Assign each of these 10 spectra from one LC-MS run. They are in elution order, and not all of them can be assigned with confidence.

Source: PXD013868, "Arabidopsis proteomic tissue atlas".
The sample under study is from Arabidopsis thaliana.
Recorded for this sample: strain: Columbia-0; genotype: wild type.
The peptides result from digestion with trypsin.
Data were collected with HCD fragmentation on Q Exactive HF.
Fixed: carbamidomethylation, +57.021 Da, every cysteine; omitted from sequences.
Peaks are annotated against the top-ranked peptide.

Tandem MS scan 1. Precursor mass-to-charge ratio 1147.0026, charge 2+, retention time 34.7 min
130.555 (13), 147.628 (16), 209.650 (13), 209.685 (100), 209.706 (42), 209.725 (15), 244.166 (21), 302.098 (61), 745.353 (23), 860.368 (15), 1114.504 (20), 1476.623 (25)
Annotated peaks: {"y2 +PK": 244.166, "y7": 745.353, "y8 +D": 860.368, "y14": 1476.623, "precursor-CH4SO++": 1114.504}
Leading candidate: SIGAEDDKPSAM[Oxidation]DVDSENGNPK selected as M+1
Conf.: 0.60

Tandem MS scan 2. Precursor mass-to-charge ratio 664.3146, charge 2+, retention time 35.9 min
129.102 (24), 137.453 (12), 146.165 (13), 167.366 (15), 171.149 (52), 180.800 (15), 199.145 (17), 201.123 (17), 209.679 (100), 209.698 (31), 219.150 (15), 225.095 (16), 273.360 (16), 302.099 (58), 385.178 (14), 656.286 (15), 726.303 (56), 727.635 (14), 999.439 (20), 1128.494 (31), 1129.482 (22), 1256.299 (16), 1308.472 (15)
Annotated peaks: {"y9": 999.439, "y10 +E": 1128.494, "b2 +VV": 199.145, "y1-H2O": 129.102, "a2": 171.149}
Leading candidate: VVEM[Oxidation]GFDPTTSK selected as M+1
Conf.: 0.60

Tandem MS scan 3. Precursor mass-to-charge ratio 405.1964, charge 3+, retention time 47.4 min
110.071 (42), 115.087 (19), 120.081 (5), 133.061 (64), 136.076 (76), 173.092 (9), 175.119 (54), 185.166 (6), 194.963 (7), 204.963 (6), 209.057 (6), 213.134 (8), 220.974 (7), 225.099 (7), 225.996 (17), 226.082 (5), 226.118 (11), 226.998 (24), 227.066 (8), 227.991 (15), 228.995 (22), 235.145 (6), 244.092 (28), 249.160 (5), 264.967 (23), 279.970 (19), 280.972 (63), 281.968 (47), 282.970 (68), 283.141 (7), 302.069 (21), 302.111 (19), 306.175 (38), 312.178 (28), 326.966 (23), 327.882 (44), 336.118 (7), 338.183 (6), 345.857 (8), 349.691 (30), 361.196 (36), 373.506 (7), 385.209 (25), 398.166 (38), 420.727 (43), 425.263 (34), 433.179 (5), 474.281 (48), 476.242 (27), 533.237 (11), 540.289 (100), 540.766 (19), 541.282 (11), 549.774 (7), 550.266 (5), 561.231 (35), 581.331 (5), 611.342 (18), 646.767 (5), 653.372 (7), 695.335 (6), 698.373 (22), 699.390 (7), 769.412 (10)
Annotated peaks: {"y1 +R": 175.119, "y2 +W": 361.196, "y3 +L": 474.281, "y4 +H": 611.342, "y4++": 306.175, "y5 +S": 698.373, "y5++": 349.691, "y6 +A": 769.412, "y6++": 385.209, "y7++ +A": 420.727, "b2 +DQ": 244.092, "y8-H2O++": 476.242, "y9-NH3++": 540.766, "b2-H2O": 226.082, "b2-NH3": 227.066, "internal SHL": 338.183, "H immonium": 110.071}
Leading candidate: DQEAASHLWR selected as M+1
Conf.: 0.99
Chemical formula: C52H77N17O17 | Intensity explained: 32% | Order not shown by the fragments: D1-Q2

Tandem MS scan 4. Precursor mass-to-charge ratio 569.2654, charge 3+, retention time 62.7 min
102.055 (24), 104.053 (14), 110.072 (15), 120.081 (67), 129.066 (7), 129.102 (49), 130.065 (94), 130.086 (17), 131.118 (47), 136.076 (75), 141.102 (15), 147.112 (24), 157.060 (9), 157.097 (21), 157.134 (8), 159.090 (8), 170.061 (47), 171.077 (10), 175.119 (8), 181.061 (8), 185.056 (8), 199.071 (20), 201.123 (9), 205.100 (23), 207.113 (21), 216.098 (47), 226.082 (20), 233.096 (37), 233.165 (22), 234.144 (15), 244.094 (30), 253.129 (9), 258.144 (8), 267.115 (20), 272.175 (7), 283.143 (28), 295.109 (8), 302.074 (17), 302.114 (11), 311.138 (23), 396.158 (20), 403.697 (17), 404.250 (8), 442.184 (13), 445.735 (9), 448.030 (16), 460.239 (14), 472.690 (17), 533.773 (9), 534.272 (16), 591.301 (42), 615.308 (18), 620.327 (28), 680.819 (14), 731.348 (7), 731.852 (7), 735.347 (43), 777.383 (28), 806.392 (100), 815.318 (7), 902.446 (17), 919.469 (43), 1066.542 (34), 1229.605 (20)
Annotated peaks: {"y1 +K": 147.112, "y3 +KE": 404.250, "y5 +SE": 620.327, "y6 +D": 735.347, "y7 +A": 806.392, "y7++": 403.697, "y8 +I": 919.469, "y8++": 460.239, "y9 +F": 1066.542, "y9++": 533.773, "y10 +Y": 1229.605, "y10++": 615.308, "y11++ +M": 680.819, "y12++ +T": 731.348, "b2 +NE": 244.094, "y1-H2O": 129.102, "y1-NH3": 130.086, "y2-H2O": 258.144, "y8-NH3": 902.446, "b2-H2O": 226.082, "a2": 216.098, "internal TM-CO": 205.100, "internal TM": 233.096, "internal MY-CO": 267.115, "internal YF-CO": 283.143, "internal MY": 295.109, "internal YF": 311.138, "internal TMY": 396.158, "E immonium": 102.055, "M immonium": 104.053, "F immonium": 120.081, "Y immonium": 136.076, "y9++ 13C": 534.272, "y12++ 13C": 731.852}
Leading candidate: NETMYFIADSEKEK selected as M+1
Conf.: 0.99
Chemical formula: C74H113N17O27S | Intensity explained: 62% | Order not shown by the fragments: N1-E2, S10-E11, K12-E13

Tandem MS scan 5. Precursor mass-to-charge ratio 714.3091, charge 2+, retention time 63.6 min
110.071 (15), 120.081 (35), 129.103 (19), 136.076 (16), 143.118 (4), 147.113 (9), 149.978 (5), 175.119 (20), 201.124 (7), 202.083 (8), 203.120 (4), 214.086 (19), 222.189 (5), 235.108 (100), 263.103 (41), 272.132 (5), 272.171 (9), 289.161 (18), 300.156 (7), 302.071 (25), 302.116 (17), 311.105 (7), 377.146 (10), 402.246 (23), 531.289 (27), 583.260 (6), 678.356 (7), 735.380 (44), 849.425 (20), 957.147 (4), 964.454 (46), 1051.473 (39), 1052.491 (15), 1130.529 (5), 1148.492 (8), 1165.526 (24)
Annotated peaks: {"y1 +R": 175.119, "y2 +N": 289.161, "y3 +L": 402.246, "y4 +E": 531.289, "y5 +F": 678.356, "y6 +G": 735.380, "y7 +N": 849.425, "y8 +N[Deamidated]": 964.454, "y9 +S": 1051.473, "y10 +N": 1165.526, "y10++": 583.260, "b2 +DF": 263.103, "b3 +N": 377.146, "y2-NH3": 272.132, "y10-NH3": 1148.492, "a2": 235.108, "internal NS": 202.083, "F immonium": 120.081}
Leading candidate: DFNSN[Deamidated]NGFELNR
Conf.: 0.85
Could also be: DFNSNN[Deamidated]GFELNR [0.15]
Same sequence; the site is what is uncertain.
Chemical formula: C60H86N18O23 | Intensity explained: 71% | Order not shown by the fragments: D1-F2

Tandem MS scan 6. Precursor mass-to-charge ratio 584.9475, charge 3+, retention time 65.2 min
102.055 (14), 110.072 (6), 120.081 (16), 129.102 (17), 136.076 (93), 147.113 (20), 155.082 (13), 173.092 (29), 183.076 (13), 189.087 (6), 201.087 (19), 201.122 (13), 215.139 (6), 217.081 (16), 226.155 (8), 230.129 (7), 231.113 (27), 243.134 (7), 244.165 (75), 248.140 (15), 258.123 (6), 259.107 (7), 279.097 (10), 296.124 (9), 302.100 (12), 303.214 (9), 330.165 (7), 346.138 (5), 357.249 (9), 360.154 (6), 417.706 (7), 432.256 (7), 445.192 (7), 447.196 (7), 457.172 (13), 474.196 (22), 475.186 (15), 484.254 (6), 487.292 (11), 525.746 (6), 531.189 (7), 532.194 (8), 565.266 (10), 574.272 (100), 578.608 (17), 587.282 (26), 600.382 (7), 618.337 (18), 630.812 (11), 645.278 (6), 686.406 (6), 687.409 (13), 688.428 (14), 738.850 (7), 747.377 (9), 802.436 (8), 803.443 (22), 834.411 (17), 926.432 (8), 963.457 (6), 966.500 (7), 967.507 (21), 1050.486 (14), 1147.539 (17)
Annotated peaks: {"y1 +K": 147.113, "y2 +R": 303.214, "y3 +E": 432.256, "y4 +W": 618.337, "y5 +E": 747.377, "y6 +S": 834.411, "y6++": 417.706, "y7 +E": 963.457, "y8 +S": 1050.486, "y8++": 525.746, "y9 +P": 1147.539, "y9++": 574.272, "y10++ +I": 630.812, "y12++ +TD": 738.850, "y1-H2O": 129.102, "y9-H2O++": 565.266, "b2-H2O": 258.123, "b2-NH3": 259.107, "b3-NH3": 360.154, "b4-H2O": 474.196, "b4-NH3": 475.186, "b5-H2O": 587.282, "a2": 248.140, "precursor-H2O+++": 578.608, "internal TDI": 330.165, "E immonium": 102.055, "F immonium": 120.081}
Leading candidate: QFTDIPSESEWERK selected as M+1
Conf.: 0.99
Chemical formula: C77H114N20O27 | Intensity explained: 44% | Order not shown by the fragments: Q1-F2, T3-D4

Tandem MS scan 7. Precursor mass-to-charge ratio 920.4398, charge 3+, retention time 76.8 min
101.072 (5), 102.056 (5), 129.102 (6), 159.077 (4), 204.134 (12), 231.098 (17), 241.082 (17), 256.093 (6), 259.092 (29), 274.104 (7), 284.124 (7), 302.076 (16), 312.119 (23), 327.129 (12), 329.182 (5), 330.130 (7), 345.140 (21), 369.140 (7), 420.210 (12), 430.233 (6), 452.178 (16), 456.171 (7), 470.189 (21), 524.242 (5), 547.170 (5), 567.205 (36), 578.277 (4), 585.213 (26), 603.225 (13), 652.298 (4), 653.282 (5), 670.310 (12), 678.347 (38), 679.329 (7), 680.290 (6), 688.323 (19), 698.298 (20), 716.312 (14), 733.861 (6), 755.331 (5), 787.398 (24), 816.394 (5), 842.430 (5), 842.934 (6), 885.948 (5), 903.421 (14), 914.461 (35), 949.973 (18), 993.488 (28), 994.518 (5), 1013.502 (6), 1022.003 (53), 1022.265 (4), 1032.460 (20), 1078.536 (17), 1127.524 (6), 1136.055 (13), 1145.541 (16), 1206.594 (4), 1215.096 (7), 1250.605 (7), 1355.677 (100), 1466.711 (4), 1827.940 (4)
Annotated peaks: {"y2 +GK": 204.134, "y4 +SE": 420.210, "y6 +SA": 578.277, "y7 +T": 679.329, "y8 +H": 816.394, "y9 +S": 903.421, "y10 +E": 1032.460, "y11 +L": 1145.541, "y13 +PL": 1355.677, "y13++": 678.347, "y16++ +SLQ": 842.430, "y17++ +S": 885.948, "y18++ +G": 914.461, "y19++ +A": 949.973, "y20++ +S": 993.488, "y21++ +G": 1022.003, "y22++ +L": 1078.536, "y23++ +D": 1136.055, "y25++ +GT": 1215.096, "y26++ +A": 1250.605, "b2 +EE": 259.092, "b3 +A": 330.130, "b6 +GTD": 603.225, "b7 +L": 716.312, "y1-H2O": 129.102, "y11-H2O": 1127.524, "y14-NH3": 1466.711, "y14-NH3++": 733.861, "y21-NH3++": 1013.502, "y25-NH3++": 1206.594, "b2-H2O": 241.082, "b3-H2O": 312.119, "b4-H2O": 369.140, "b5-H2O": 470.189, "b6-H2O": 585.213, "b7-H2O": 698.298, "b8-H2O": 755.331, "a1": 102.056, "a2": 231.098, "internal GT": 159.077, "internal GTD-H2O": 256.093, "internal GTD": 274.104, "internal SLQ": 329.182, "internal AGTD": 345.140, "Q immonium": 101.072, "y16++ 13C": 842.934}
Leading candidate: EEAGTDLGSAGSSLQPLLESHTSASEGK selected as M+1
Conf.: 0.99
Chemical formula: C113H184N32O48 | Intensity explained: 78% | Order not shown by the fragments: G4-T5, S13-Q15, P16-L17, S23-A24, S25-E26, G27-K28

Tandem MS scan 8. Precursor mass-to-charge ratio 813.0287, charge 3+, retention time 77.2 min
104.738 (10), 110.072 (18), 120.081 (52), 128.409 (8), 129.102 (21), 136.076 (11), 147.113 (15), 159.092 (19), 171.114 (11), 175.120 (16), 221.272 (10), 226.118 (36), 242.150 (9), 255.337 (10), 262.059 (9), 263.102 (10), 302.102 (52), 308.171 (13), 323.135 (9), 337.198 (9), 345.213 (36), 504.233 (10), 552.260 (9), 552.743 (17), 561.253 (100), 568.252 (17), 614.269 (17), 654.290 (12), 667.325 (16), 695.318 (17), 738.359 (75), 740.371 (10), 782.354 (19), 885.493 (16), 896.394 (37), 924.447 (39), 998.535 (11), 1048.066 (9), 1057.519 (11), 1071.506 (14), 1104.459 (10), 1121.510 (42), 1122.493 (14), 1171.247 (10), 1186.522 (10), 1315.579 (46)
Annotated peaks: {"y1 +R": 175.120, "y7": 695.318, "y8 +S": 782.354, "y9 +N": 896.394, "y11 +PQ": 1121.510, "y11++": 561.253, "b2 +AV": 171.114, "b3 +H": 308.171, "b5 +ME": 568.252, "b6 +V": 667.325, "b7 +A": 738.359, "b8 +W": 924.447, "b9 +F": 1071.506, "b10 +D": 1186.522, "b11 +E": 1315.579, "y11-NH3": 1104.459, "y11-NH3++": 552.743, "b21-H2O++": 1122.493, "internal PQ": 226.118, "internal FD": 263.102, "H immonium": 110.072, "F immonium": 120.081, "W immonium": 159.092}
Leading candidate: AVHMEVAWFDEPQNSSGTM[Oxidation]GAR selected as M+1
Conf.: 0.99
Chemical formula: C103H154N30O35S2 | Intensity explained: 67% | Order not shown by the fragments: A1-V2, M4-E5, P12-Q13, S16-A21

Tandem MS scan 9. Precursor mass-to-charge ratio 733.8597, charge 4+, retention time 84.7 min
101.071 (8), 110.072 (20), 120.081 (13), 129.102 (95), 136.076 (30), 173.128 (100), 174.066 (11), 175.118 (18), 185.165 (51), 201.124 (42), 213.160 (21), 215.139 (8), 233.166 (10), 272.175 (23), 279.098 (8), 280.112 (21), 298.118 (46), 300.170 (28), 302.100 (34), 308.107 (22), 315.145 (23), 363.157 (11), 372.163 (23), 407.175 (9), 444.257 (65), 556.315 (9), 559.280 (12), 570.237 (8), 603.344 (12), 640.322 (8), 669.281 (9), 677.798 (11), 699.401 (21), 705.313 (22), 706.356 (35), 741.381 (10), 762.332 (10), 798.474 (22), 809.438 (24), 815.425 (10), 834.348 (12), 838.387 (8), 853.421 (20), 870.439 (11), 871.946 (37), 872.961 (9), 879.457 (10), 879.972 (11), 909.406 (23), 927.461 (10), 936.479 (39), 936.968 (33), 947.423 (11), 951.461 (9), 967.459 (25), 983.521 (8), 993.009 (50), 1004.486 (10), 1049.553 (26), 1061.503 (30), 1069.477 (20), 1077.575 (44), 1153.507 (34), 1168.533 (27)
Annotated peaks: {"y7": 741.381, "y8 +E": 870.439, "y9 +L": 983.521, "y10++ +K": 556.315, "y16++": 871.946, "y17++ +E": 936.479, "y18++ +L": 993.009, "y19++ +L": 1049.553, "b2 +TV": 201.124, "b8": 947.423, "y1-H2O": 129.102, "y8-NH3": 853.421, "y17-H2O++": 927.461, "a2": 173.128, "Q immonium": 101.071, "H immonium": 110.072}
Leading candidate: TVEDQCTLLESSNETLKLEADGLTHK selected as M+1
Conf.: 0.85
Chemical formula: C122H203N33O48S | Intensity explained: 33% | Order not shown by the fragments: T1-V2, E3-T7, S11-L16, A20-K26

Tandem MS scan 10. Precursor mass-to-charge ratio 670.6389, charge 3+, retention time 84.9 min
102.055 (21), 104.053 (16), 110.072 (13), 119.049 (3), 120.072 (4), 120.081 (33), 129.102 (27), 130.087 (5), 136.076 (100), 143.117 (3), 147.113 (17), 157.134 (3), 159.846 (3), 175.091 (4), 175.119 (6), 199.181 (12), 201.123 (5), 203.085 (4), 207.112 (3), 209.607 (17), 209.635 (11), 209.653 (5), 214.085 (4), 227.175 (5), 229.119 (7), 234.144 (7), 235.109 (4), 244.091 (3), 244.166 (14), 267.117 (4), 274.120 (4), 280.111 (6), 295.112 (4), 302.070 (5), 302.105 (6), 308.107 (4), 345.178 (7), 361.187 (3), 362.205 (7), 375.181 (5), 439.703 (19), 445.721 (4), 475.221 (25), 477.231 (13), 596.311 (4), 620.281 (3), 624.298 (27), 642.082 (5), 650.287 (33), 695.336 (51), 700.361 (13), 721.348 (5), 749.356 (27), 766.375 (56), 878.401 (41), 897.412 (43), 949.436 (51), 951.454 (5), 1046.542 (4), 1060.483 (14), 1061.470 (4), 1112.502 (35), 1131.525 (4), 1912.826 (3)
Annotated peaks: {"y1 +K": 147.113, "y2 +S": 234.144, "y3 +Q": 362.205, "y4 +D": 477.231, "y5 +F": 624.298, "y6 +A": 695.336, "y7 +A": 766.375, "y8 +M": 897.412, "y9 +Y": 1060.483, "y10 +A": 1131.525, "b6": 650.287, "b7 +V": 749.356, "b7++": 375.181, "b8 +E": 878.401, "b8++": 439.703, "b9 +A": 949.436, "b9++": 475.221, "b10 +Y": 1112.502, "y1-H2O": 129.102, "y1-NH3": 130.087, "y3-NH3": 345.178, "internal MA-CO": 175.091, "internal VE-CO": 201.123, "internal MA": 203.085, "internal AY-CO": 207.112, "internal VE": 229.119, "internal AY": 235.109, "internal DQ": 244.091, "internal YM-CO": 267.117, "internal MAA": 274.120, "internal YM": 295.112, "E immonium": 102.055, "M immonium": 104.053, "F immonium": 120.081, "Y immonium": 136.076}
Leading candidate: RAYDSGVEAYMAAFDQSK selected as M+1
Conf.: 0.99
Chemical formula: C87H129N23O30S | Intensity explained: 80% | Order not shown by the fragments: R1-G6